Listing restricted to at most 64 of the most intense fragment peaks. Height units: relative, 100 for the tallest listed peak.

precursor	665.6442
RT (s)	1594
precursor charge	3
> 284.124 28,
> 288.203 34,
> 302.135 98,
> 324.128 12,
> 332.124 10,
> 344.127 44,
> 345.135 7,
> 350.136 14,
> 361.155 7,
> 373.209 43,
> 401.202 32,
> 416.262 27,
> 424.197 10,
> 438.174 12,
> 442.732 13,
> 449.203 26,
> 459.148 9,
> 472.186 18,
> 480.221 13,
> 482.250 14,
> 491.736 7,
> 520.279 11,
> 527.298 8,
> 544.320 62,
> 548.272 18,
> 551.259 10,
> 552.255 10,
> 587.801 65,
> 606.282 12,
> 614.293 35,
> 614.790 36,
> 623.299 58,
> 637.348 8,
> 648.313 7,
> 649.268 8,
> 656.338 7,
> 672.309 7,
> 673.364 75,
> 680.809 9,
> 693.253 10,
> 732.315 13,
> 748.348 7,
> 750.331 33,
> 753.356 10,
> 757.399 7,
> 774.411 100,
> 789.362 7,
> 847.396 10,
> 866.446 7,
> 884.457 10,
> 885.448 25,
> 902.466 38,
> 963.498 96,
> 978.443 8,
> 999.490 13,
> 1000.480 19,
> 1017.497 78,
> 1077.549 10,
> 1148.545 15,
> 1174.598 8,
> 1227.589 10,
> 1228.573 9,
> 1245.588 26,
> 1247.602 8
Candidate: VSDVFSDPMDQTEQQLR - near certain, 99%
Modifications: none
Formula: C83H131N23O32S
Explained intensity: 73%
Cleavages seen: 13 of 16
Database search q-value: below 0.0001
Protein: Cyclic nucleotide-binding domain protein (MXAN_6249, Q1CYZ5)
Position in protein: 268-284
Taxon: Myxococcus xanthus
Stretches of unproven order: V1-D3, L16-R17
Annotated peaks: b(3)-H2O 284.124; y(2) 288.203; b(3) 302.135; internal FSD-H2O 332.124; internal DPM 344.127; internal FSD 350.136; a(4) 373.209; b(4) 401.202; y(3) 416.262; y(7)-H2O++ 442.732; internal SDVF 449.203; internal PMDQ 472.186; a(5) 520.279; y(4)-NH3 527.298; y(4) 544.320; b(5) 548.272; y(10)-H2O++ 614.293; y(10)-NH3++ 614.790; y(10)++ 623.299; y(5)-NH3 656.338; y(5) 673.364; y(11)++ 680.809; b(7)-H2O 732.315; b(7) 750.331; y(6) 774.411; y(7)-H2O 884.457; y(7)-NH3 885.448; y(7) 902.466; y(8)-H2O 999.490; y(8)-NH3 1000.480; y(8) 1017.497; y(9) 1148.545; y(10)-H2O 1227.589; y(10)-NH3 1228.573; y(10) 1245.588

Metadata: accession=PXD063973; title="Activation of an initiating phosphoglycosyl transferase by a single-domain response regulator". The sample originates from Myxococcus xanthus DK 1622. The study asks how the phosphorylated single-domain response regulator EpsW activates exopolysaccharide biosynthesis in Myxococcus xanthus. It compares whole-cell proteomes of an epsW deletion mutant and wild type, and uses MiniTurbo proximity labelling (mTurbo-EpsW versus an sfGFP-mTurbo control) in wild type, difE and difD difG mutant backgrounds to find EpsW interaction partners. The sample: strain: DK1622 background; material: cells. The sample was digested using trypsin. The fragmentation method was HCD, and the measurements were made on Orbitrap Exploris 480.